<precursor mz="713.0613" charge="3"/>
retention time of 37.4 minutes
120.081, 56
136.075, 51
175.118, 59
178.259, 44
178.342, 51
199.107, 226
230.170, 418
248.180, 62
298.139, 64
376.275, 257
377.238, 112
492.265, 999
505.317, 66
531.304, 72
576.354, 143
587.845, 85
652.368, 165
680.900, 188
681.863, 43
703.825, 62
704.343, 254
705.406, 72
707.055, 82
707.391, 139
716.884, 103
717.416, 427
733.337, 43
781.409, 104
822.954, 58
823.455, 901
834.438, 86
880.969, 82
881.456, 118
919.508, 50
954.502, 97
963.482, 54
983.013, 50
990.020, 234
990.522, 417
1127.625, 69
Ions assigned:
mz,ion
120.081,imm F
230.170,intact tag
376.275,y(1)
377.238,b(1)
492.265,b(2)
505.317,y(2)
531.304,b(5)^2
576.354,y(3)
587.845,b(6)^2
652.368,b(7)^2
704.343,b(4)
707.055,precursor-18^3
707.391,precursor-18^3 isotope
716.884,b(8)^2
717.416,y(8)^2
781.409,b(9)^2
823.455,y(10)^2
834.438,y(5)
880.969,y(11)^2
881.456,b(11)^2
963.482,y(6)
Proposed peptides:
1) [+229.1629]-FDPDK[+229.1629]LEEEAEK[+229.1629] | 99%
PTMs: a TMT 6/10/11-plex tag on the N-terminus, a TMT 6/10/11-plex tag on K5 and a TMT 6/10/11-plex tag on K12
Elemental formula: C87[13C]12H156N17[15N]3O31
Precursor mass error: +2.9 ppm
Explained intensity: 71%
Backbone bonds with an ion: 10 of 11
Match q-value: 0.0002
Protein match: Glycine--tRNA ligase beta subunit (glyS, A0A6M4X901)
Taxon: Oceanidesulfovibrio marinus
Order not fixed by the main ion series: P3-D4

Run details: The sample was sourced from Oceanidesulfovibrio marinus. Recorded for this sample: run type: fraction series; strain: CS1; material: cells. The digestion used trypsin. Instrument: Q Exactive Plus, HCD.